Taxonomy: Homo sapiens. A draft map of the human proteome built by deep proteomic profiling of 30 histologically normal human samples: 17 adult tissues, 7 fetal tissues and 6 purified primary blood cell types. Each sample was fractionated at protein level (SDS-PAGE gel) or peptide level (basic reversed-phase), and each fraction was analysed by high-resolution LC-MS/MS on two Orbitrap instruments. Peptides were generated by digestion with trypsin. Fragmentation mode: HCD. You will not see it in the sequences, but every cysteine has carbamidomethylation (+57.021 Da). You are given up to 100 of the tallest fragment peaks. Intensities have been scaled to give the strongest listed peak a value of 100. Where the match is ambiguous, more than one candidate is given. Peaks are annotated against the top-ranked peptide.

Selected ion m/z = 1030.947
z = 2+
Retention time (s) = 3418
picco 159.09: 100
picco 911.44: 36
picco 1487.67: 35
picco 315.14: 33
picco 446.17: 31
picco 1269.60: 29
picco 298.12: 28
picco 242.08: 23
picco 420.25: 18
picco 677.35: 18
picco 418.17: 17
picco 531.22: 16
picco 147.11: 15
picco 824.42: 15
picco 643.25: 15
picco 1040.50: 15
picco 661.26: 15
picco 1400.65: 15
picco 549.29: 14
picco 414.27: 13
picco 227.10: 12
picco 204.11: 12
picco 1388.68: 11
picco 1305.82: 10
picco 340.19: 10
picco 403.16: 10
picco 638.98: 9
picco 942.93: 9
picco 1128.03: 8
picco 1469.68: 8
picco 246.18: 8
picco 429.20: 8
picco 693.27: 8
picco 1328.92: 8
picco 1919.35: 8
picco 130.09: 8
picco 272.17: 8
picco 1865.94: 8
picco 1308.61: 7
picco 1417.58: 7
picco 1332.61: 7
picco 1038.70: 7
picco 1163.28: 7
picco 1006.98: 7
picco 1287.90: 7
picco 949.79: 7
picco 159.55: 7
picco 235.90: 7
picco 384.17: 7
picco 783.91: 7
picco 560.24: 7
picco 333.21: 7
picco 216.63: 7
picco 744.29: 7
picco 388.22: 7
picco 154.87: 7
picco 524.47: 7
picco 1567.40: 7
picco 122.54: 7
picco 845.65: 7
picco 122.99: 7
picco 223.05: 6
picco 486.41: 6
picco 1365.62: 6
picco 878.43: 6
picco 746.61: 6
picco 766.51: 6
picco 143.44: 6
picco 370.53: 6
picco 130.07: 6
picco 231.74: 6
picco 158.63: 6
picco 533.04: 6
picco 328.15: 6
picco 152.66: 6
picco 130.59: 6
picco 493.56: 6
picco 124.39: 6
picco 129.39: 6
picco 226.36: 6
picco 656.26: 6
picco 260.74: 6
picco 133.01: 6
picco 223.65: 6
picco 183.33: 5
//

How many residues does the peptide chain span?
Residues: 17.

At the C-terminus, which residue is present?
Lysine, symbol K.

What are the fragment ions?
147.11: y1 +K, 246.18: y2 +V, 333.21: y3 +S, 420.25: y4 +S, 549.29: y5 +E, 677.35: y6 +Q, 824.42: y7 +F, 911.44: y8 +S, 1040.50: y9 +E, 1269.60: y11 +TQ, 1400.65: y12 +M, 1487.67: y13 +S, 446.17: b3 +(+43.01)-SEW, 661.26: b5 +QS, 130.09: y1-NH3, 1469.68: y13-H2O, 242.08: b2-H2O, 643.25: b5-H2O, 418.17: a3, 315.14: WQ internal, 531.22: EWQS internal, 159.09: imm. W

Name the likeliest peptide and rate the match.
{"(+43.01)-SEWQSMTQESFQESSVK": "99%"}